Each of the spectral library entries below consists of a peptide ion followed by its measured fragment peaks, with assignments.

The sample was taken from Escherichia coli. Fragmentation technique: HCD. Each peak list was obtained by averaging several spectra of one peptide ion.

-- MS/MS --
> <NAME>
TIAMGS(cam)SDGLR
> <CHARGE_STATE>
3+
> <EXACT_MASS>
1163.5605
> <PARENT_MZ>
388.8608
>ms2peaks
m_z 84.0450 | int 451
m_z 84.0813 | int 293
m_z 86.0969 | int 676 | ann L/I immonium
m_z 87.0558 | int 45
m_z 88.0398 | int 126 | ann D immonium
m_z 97.4536 | int 88
m_z 101.0713 | int 190
m_z 102.0553 | int 47
m_z 106.0325 | int 185
m_z 110.0716 | int 72
m_z 112.0871 | int 31 | ann R-NH3 immonium
m_z 113.0711 | int 18
m_z 115.0868 | int 60
m_z 116.0707 | int 19
m_z 120.0810 | int 327
m_z 127.0865 | int 131
m_z 129.1022 | int 322
m_z 130.0862 | int 96
m_z 133.0430 | int 45
m_z 136.0756 | int 67
m_z 141.0664 | int 20
m_z 142.1226 | int 44
m_z 143.1178 | int 68
m_z 147.1127 | int 193
m_z 155.0813 | int 874
m_z 157.0605 | int 22
m_z 157.1336 | int 73 | ann int IA-CO
m_z 158.0921 | int 90 | ann y1-NH3
m_z 169.1333 | int 102
m_z 173.0917 | int 26
m_z 175.0711 | int 30 | ann int SD-CO
m_z 175.1189 | int 484 | ann y1
m_z 183.1135 | int 24
m_z 185.1282 | int 25 | ann int IA
m_z 187.1266 | int 21
m_z 187.1440 | int 999 | ann a2
m_z 197.1284 | int 53 | ann b2-H2O
m_z 201.1231 | int 24
m_z 203.0664 | int 29 | ann int SD
m_z 212.1023 | int 45
m_z 215.1391 | int 172 | ann b2
m_z 243.1365 | int 20
m_z 253.1293 | int 25
m_z 271.1396 | int 27
m_z 286.1752 | int 19 | ann b3
m_z 288.2026 | int 83 | ann y2
m_z 310.1865 | int 21
m_z 345.2241 | int 712 | ann y3
m_z 367.1989 | int 25
m_z 370.2090 | int 26
m_z 384.2243 | int 22
m_z 401.2139 | int 29
m_z 426.2350 | int 22
m_z 460.2509 | int 237 | ann y4
m_z 479.7494 | int 28
m_z 485.2690 | int 24
m_z 495.2557 | int 70
m_z 513.2662 | int 64
m_z 525.2805 | int 21
m_z 529.2712 | int 25 | ann y5-H2O
m_z 547.2838 | int 313 | ann y5
m_z 691.3357 | int 195 | ann y6
m_z 701.3264 | int 26
m_z 845.4050 | int 35
Assignment confidence: confident

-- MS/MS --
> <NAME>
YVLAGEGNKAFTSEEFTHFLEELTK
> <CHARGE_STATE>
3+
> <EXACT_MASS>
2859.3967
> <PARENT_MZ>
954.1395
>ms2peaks
m_z 197.1289 | int 89
m_z 201.1239 | int 41
m_z 211.1444 | int 51
m_z 212.1032 | int 52
m_z 215.1396 | int 101
m_z 219.1134 | int 141
m_z 226.1189 | int 42
m_z 227.1027 | int 64
m_z 229.1553 | int 311
m_z 230.1143 | int 72
m_z 230.1551 | int 53
m_z 244.1297 | int 111
m_z 248.1610 | int 171 | ann y2
m_z 259.0923 | int 32
m_z 263.1403 | int 45 | ann b2
m_z 284.1246 | int 54
m_z 320.1610 | int 63 | ann int AFT
m_z 328.2239 | int 36
m_z 332.1972 | int 59
m_z 337.2240 | int 51
m_z 338.1353 | int 123
m_z 344.1832 | int 123 | ann int ELT
m_z 360.1928 | int 143
m_z 361.2445 | int 81 | ann y3
m_z 365.2195 | int 58
m_z 389.1812 | int 51
m_z 409.2078 | int 285
m_z 427.2565 | int 249
m_z 437.2042 | int 981
m_z 490.2883 | int 83 | ann y4
m_z 518.2219 | int 39
m_z 572.2720 | int 134
m_z 583.3223 | int 50
m_z 600.2677 | int 749
m_z 619.3296 | int 73 | ann y5
m_z 638.3470 | int 61
m_z 671.3422 | int 43
m_z 699.3368 | int 209
m_z 732.4129 | int 71 | ann y6
m_z 805.3899 | int 86 | ann y13^2
m_z 819.3968 | int 129
m_z 847.4106 | int 50 | ann y14-NH3^2
m_z 852.4768 | int 73
m_z 855.9175 | int 147 | ann y14^2
m_z 879.4843 | int 100 | ann y7
m_z 926.4946 | int 72
m_z 929.4483 | int 45 | ann y15^2
m_z 947.4561 | int 40
m_z 952.4722 | int 297
m_z 955.9653 | int 105 | ann y16-H2O^2
m_z 964.9714 | int 999 | ann y16^2
m_z 1016.5421 | int 141 | ann y8
m_z 1050.4590 | int 47
m_z 1117.5913 | int 137 | ann y9
m_z 1197.5253 | int 70
m_z 1264.6553 | int 143 | ann y10
m_z 1310.6104 | int 55
m_z 1393.6993 | int 101 | ann y11
m_z 1440.6621 | int 57
m_z 1522.7352 | int 52 | ann y12
m_z 1568.6857 | int 83
m_z 1609.7668 | int 63 | ann y13
m_z 1682.7773 | int 51
m_z 1710.8160 | int 53 | ann y14
Assignment confidence: confident

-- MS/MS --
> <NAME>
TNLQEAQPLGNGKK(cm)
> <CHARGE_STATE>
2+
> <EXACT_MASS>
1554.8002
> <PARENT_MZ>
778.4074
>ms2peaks
m_z 107.8374 | int 26
m_z 129.0658 | int 29
m_z 129.1021 | int 31
m_z 131.1181 | int 32
m_z 141.1025 | int 70
m_z 175.1191 | int 38
m_z 188.1036 | int 28 | ann a2
m_z 199.0719 | int 26 | ann b2-NH3
m_z 200.1033 | int 30 | ann int AQ
m_z 216.0983 | int 683 | ann b2
m_z 226.1191 | int 41 | ann int QP
m_z 242.1501 | int 121 | ann int LQ
m_z 258.1092 | int 82 | ann int QE
m_z 284.1606 | int 35
m_z 301.1882 | int 29 | ann a3
m_z 311.1718 | int 28 | ann b3-H2O
m_z 329.1831 | int 243 | ann b3
m_z 332.2303 | int 36
m_z 346.2089 | int 73
m_z 363.2020 | int 30
m_z 371.1946 | int 54 | ann int LQE
m_z 383.1945 | int 33
m_z 389.2514 | int 276
m_z 440.2192 | int 66 | ann b4-NH3
m_z 442.2331 | int 35 | ann int LQEA
m_z 457.2462 | int 78 | ann b4
m_z 486.2696 | int 31 | ann y4-H2O
m_z 504.2791 | int 98 | ann y4
m_z 551.2491 | int 29
m_z 561.2995 | int 237 | ann y5
m_z 568.2727 | int 46 | ann b5-H2O
m_z 569.2604 | int 57 | ann b5-NH3
m_z 570.2859 | int 29
m_z 586.2861 | int 84 | ann b5
m_z 605.3193 | int 30 | ann y11-H2O^2
m_z 605.8095 | int 63 | ann y11-NH3^2
m_z 614.3205 | int 30 | ann y11^2
m_z 625.3319 | int 89
m_z 639.3085 | int 51 | ann b6-H2O
m_z 640.2954 | int 78 | ann b6-NH3
m_z 643.3459 | int 33
m_z 653.3508 | int 27
m_z 657.3233 | int 70 | ann b6
m_z 664.3702 | int 36
m_z 670.8640 | int 76 | ann y12^2
m_z 674.3731 | int 50
m_z 753.4264 | int 133
m_z 760.4071 | int 32
m_z 761.3901 | int 52
m_z 768.3544 | int 49 | ann b7-NH3
m_z 769.8881 | int 47 | ann precursor-NH3^2
m_z 771.4368 | int 999 | ann y7
m_z 785.3793 | int 45 | ann b7
m_z 864.4640 | int 33
m_z 881.4826 | int 63
m_z 882.4694 | int 212 | ann y8-NH3
m_z 899.4964 | int 79 | ann y8
m_z 970.5317 | int 317 | ann y9
m_z 1081.5626 | int 87 | ann y10-H2O
m_z 1099.5741 | int 305 | ann y10
m_z 1209.6359 | int 42
m_z 1210.6079 | int 123 | ann y11-NH3
m_z 1227.6293 | int 115 | ann y11
m_z 1340.7208 | int 57 | ann y12
Assignment confidence: confident

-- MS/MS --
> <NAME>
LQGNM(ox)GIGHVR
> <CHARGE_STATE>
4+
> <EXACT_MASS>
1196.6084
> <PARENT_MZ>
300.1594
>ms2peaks
m_z 104.0535 | int 88 | ann M immonium
m_z 110.0719 | int 263 | ann H immonium
m_z 120.0811 | int 41
m_z 127.0507 | int 36
m_z 131.1184 | int 141
m_z 154.0979 | int 34
m_z 155.0817 | int 32
m_z 158.0930 | int 81 | ann y1-NH3
m_z 170.0604 | int 33
m_z 172.0722 | int 133
m_z 175.1195 | int 463 | ann y1
m_z 182.0932 | int 81
m_z 182.1293 | int 150
m_z 183.1131 | int 42
m_z 185.1655 | int 109
m_z 208.0977 | int 54
m_z 213.1601 | int 35
m_z 216.5640 | int 35
m_z 216.5781 | int 140
m_z 219.1133 | int 35
m_z 225.1238 | int 51 | ann b2-NH3
m_z 229.1298 | int 39
m_z 234.6381 | int 81 | ann y4^2
m_z 242.1504 | int 60 | ann b2
m_z 243.6560 | int 62
m_z 244.1573 | int 107
m_z 255.1461 | int 32
m_z 274.1879 | int 57 | ann y2
m_z 281.1608 | int 34 | ann b3-H2O
m_z 283.1046 | int 123
m_z 284.1721 | int 75
m_z 286.0861 | int 37
m_z 288.2037 | int 35
m_z 319.6907 | int 91 | ann y6^2
m_z 338.1469 | int 58
m_z 343.1079 | int 56
m_z 350.8482 | int 42
m_z 358.1880 | int 34
m_z 359.2411 | int 71
m_z 376.1988 | int 44
m_z 384.2345 | int 169
m_z 385.2113 | int 51
m_z 393.2253 | int 999
m_z 393.7176 | int 111
m_z 411.2472 | int 74 | ann y3
m_z 414.1447 | int 34
m_z 430.2775 | int 76
m_z 468.2686 | int 490 | ann y4
m_z 470.7441 | int 32
m_z 471.1665 | int 45
m_z 486.3042 | int 134
m_z 487.3072 | int 279
m_z 517.7490 | int 35
m_z 525.7681 | int 126
m_z 526.2623 | int 93
m_z 567.3377 | int 70
m_z 573.3130 | int 40
m_z 577.3102 | int 114
m_z 581.3538 | int 125 | ann y5
m_z 586.3765 | int 72
m_z 638.3746 | int 395 | ann y6
m_z 698.3748 | int 54
m_z 769.4136 | int 114
m_z 883.4614 | int 35
Assignment confidence: confident